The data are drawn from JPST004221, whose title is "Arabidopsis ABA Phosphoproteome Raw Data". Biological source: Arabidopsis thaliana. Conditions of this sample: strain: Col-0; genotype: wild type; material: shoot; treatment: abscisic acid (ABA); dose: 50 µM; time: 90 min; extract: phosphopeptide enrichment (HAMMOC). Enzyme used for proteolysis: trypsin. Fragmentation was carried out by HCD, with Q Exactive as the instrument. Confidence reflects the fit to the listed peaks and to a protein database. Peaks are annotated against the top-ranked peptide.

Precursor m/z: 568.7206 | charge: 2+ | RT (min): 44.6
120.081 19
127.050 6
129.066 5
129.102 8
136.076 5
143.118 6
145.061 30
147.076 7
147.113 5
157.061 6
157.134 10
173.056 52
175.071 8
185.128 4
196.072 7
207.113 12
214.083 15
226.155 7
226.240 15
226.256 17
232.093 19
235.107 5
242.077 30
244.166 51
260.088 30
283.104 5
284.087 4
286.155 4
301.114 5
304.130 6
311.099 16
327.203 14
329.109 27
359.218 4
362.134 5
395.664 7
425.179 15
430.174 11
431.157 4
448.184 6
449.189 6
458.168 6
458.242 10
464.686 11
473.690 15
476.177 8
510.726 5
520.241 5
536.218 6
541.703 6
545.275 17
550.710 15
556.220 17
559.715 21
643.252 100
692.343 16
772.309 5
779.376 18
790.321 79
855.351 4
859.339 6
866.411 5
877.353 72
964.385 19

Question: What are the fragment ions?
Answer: 120.081 [imm(F)]; 129.102 [y1-H2O]; 145.061 [a2]; 147.076 [int SS-CO]; 147.113 [y1]; 157.061 [int SS-H2O]; 173.056 [b2]; 175.071 [int SS]; 207.113 [int SF-CO]; 226.155 [y2-H2O]; 232.093 [a3]; 235.107 [int SF]; 242.077 [b3-H2O]; 244.166 [y2]; 260.088 [b3]; 327.203 [y3-H3PO4]; 329.109 [b4-H2O]; 395.664 [y6(2+)]; 425.179 [y3]; 430.174 [y7-H2O(2+)]; 458.242 [y4-H3PO4]; 473.690 [y8-H2O(2+)]; 476.177 [b5-H2O]; 545.275 [y5-H3PO4]; 556.220 [y4]; 559.715 [parent-H2O(2+)]; 643.252 [y5]; 692.343 [y6-H3PO4]; 772.309 [y6-H2O]; 779.376 [y7-H3PO4]; 790.321 [y6]; 859.339 [y7-H2O]; 866.411 [y8-H3PO4]; 877.353 [y7]; 964.385 [y8]

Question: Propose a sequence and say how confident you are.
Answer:
1. DGSSFSMT[Phospho]PK (very strong)

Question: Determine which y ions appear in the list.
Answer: y1, y2, y3, y4, y5, y6, y7 and y8.

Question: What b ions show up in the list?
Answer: b2 and b3.

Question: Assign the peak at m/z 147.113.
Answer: What appears at m/z 147.113 is y1, namely the last residue (K), charge 1+.

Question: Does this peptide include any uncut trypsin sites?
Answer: No.